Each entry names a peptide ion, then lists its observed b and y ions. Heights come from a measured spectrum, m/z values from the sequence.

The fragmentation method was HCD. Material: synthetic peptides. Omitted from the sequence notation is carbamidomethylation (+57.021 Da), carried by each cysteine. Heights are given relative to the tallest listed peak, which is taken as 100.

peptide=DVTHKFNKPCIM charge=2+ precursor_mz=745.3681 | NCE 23
• {215.103, 2.0%} <b2>
• {316.150, 3.0%} <b3>
• {453.209, 13.0%} <b4>
• {520.226, 38.0%} <y4>
• {581.304, 19.0%} <b5>
• {587.797, 23.0%} <y9^2+>
• {614.301, 20.0%} <b10^2+>
• {638.320, 34.0%} <y10^2+>
• {648.321, 6.0%} <y5>
• {670.843, 100.0%} <b11^2+>
• {687.855, 14.0%} <y11^2+>
• {728.373, 10.0%} <b6>
• {762.364, 6.0%} <y6>
• {842.416, 6.0%} <b7>
• {909.432, 21.0%} <y7>
• {970.510, 26.0%} <b8>
• {1037.527, 12.0%} <y8>
• {1174.586, 4.0%} <y9>

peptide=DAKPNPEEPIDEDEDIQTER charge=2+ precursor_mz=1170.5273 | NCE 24
• {646.352, 20.0%} <y5>
• {881.400, 40.0%} <b8>
• {1013.448, 100.0%} <y17^2+>
• {1113.014, 60.0%} <y19^2+>
• {1134.491, 20.0%} <y9>
• {1206.564, 20.0%} <b11>
• {1459.655, 40.0%} <y12>

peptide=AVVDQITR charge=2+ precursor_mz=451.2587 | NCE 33
• {171.113, 35.0%} <b2>
• {175.119, 11.0%} <y1>
• {276.167, 8.0%} <y2>
• {389.251, 8.0%} <y3>
• {517.309, 45.0%} <y4>
• {632.336, 71.0%} <y5>
• {731.405, 100.0%} <y6>
• {830.473, 2.0%} <y7>

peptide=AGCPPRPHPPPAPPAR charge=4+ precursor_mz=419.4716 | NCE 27
• {129.066, 16.1%} <b2>
• {175.119, 30.1%} <y1>
• {220.634, 61.3%} <y4^2+>
• {246.156, 18.3%} <y2>
• {289.096, 19.4%} <b3>
• {324.161, 10.8%} <b9^3+>
• {343.209, 94.6%} <y3>
• {353.206, 54.8%} <y7^2+>
• {356.512, 8.6%} <b10^3+>
• {401.732, 100.0%} <y8^2+>
• {412.542, 5.4%} <b12^3+>
• {437.211, 57.0%} <b8^2+>
• {440.262, 100.0%} <y4>
• {462.930, 44.1%} <y13^3+>
• {470.262, 65.6%} <y9^2+>
• {485.737, 29.0%} <b9^2+>
• {511.299, 12.9%} <y5>
• {516.273, 33.3%} <y14^3+>
• {534.264, 21.5%} <b10^2+>
• {535.281, 81.7%} <y15^3+>
• {582.790, 18.3%} <b11^2+>
• {608.352, 68.8%} <y6>
• {618.309, 93.6%} <b12^2+>
• {645.365, 10.8%} <y12^2+>
• {693.891, 53.8%} <y13^2+>
• {705.404, 28.0%} <y7>
• {873.415, 39.8%} <b8>

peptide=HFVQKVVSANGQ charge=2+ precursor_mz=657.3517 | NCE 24
• {147.076, 67.0%} <y1>
• {204.098, 17.0%} <y2>
• {285.135, 86.0%} <b2>
• {318.141, 19.0%} <y3>
• {384.203, 21.0%} <b3>
• {389.178, 11.0%} <y4>
• {476.210, 41.0%} <y5>
• {498.785, 7.0%} <b9^2+>
• {512.262, 21.0%} <b4>
• {555.806, 20.0%} <b10^2+>
• {575.278, 39.0%} <y6>
• {584.317, 100.0%} <b11^2+>
• {739.425, 17.0%} <b6>
• {838.493, 52.0%} <b7>
• {925.525, 8.0%} <b8>
• {930.500, 16.0%} <y9>
• {996.562, 21.0%} <b9>
• {1029.569, 61.0%} <y10>
• {1176.637, 20.0%} <y11>

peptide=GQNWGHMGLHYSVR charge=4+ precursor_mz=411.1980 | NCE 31
• {175.119, 18.0%} <y1>
• {186.087, 24.0%} <b2>
• {262.645, 4.0%} <y4^2+>
• {274.187, 8.0%} <y2>
• {331.174, 45.0%} <y5^2+>
• {361.219, 54.0%} <y3>
• {367.187, 13.0%} <y9^3+>
• {386.194, 22.0%} <y10^3+>
• {387.716, 3.0%} <y6^2+>
• {416.227, 18.0%} <y7^2+>
• {448.221, 11.0%} <y11^3+>
• {481.747, 40.0%} <y8^2+>
• {486.235, 3.0%} <y12^3+>
• {489.891, 3.0%} <b13^3+>
• {524.283, 100.0%} <y4>
• {550.277, 26.0%} <y9^2+>
• {578.788, 54.0%} <y10^2+>
• {661.342, 27.0%} <y5>
• {671.827, 6.0%} <y11^2+>
• {734.333, 2.0%} <b13^2+>
• {774.426, 4.0%} <y6>
• {831.447, 31.0%} <y7>
• {962.488, 25.0%} <y8>

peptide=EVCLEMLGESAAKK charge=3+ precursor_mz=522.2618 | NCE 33
• {147.113, 19.0%} <y1>
• {229.118, 6.0%} <b2>
• {252.661, 5.0%} <y5^2+>
• {275.208, 13.0%} <y2>
• {345.693, 10.0%} <y7^2+>
• {346.245, 11.0%} <y3>
• {389.149, 4.0%} <b3>
• {402.235, 10.0%} <y8^2+>
• {417.282, 9.0%} <y4>
• {467.755, 15.0%} <y9^2+>
• {502.233, 4.0%} <b4>
• {504.314, 34.0%} <y5>
• {532.276, 21.0%} <y10^2+>
• {588.818, 24.0%} <y11^2+>
• {631.276, 8.0%} <b5>
• {633.357, 13.0%} <y6>
• {668.834, 38.0%} <y12^2+>
• {690.378, 100.0%} <y7>
• {762.316, 3.0%} <b6>
• {803.462, 41.0%} <y8>
• {934.503, 29.0%} <y9>
• {1063.545, 23.0%} <y10>
• {1176.629, 2.0%} <y11>

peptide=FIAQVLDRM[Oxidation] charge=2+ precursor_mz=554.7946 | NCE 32
• {166.053, 3.0%} <y1>
• {261.160, 45.0%} <b2>
• {322.154, 10.0%} <y2>
• {332.197, 9.0%} <b3>
• {437.181, 16.0%} <y3>
• {460.255, 6.0%} <b4>
• {550.265, 43.0%} <y4>
• {559.324, 2.0%} <b5>
• {649.334, 44.0%} <y5>
• {777.392, 26.0%} <y6>
• {848.429, 100.0%} <y7>
• {943.536, 2.0%} <b8>
• {961.514, 4.0%} <y8>

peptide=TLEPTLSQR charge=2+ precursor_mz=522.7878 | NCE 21
• {175.119, 1.0%} <y1>
• {215.139, 56.0%} <b2>
• {302.674, 2.0%} <y5^2+>
• {303.178, 2.0%} <y2>
• {344.182, 47.0%} <b3>
• {351.201, 24.0%} <y6^2+>
• {390.210, 11.0%} <y3>
• {415.722, 23.0%} <y7^2+>
• {472.264, 1.0%} <y8^2+>
• {503.294, 2.0%} <y4>
• {604.341, 3.0%} <y5>
• {655.366, 1.0%} <b6>
• {701.394, 100.0%} <y6>
• {830.437, 40.0%} <y7>

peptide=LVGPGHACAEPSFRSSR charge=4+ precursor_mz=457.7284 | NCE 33
• {175.119, 5.0%} <y1>
• {213.160, 12.0%} <b2>
• {262.151, 2.0%} <y2>
• {326.680, 2.0%} <y5^2+>
• {418.722, 77.0%} <y7^2+>
• {468.886, 40.0%} <y12^3+>
• {483.244, 4.0%} <y8^2+>
• {487.893, 9.0%} <y13^3+>
• {518.762, 11.0%} <y9^2+>
• {520.244, 32.0%} <y14^3+>
• {539.251, 79.0%} <y15^3+>
• {572.274, 11.0%} <y16^3+>
• {598.777, 49.0%} <y10^2+>
• {634.296, 100.0%} <y11^2+>
• {702.826, 21.0%} <y12^2+>
• {731.336, 40.0%} <y13^2+>
• {779.863, 4.0%} <y14^2+>
• {808.373, 2.0%} <y15^2+>
• {836.437, 4.0%} <y7>

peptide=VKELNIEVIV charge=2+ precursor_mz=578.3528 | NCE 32
• {118.086, 24.0%} <y1>
• {228.171, 4.0%} <b2>
• {231.170, 71.0%} <y2>
• {357.213, 5.0%} <b3>
• {413.737, 13.0%} <b7^2+>
• {463.271, 6.0%} <b8^2+>
• {584.340, 11.0%} <b5>
• {697.424, 23.0%} <b6>
• {826.467, 59.0%} <b7>
• {925.535, 100.0%} <b8>
• {1038.619, 14.0%} <b9>

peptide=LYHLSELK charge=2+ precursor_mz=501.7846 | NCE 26
• {147.113, 20.0%} <y1>
• {260.197, 32.0%} <y2>
• {277.155, 10.0%} <b2>
• {363.711, 100.0%} <y6^2+>
• {414.214, 26.0%} <b3>
• {445.243, 35.0%} <y7^2+>
• {476.271, 12.0%} <y4>
• {527.298, 6.0%} <b4>
• {589.356, 30.0%} <y5>
• {726.414, 62.0%} <y6>
• {743.372, 21.0%} <b6>
• {856.456, 7.0%} <b7>
• {889.478, 11.0%} <y7>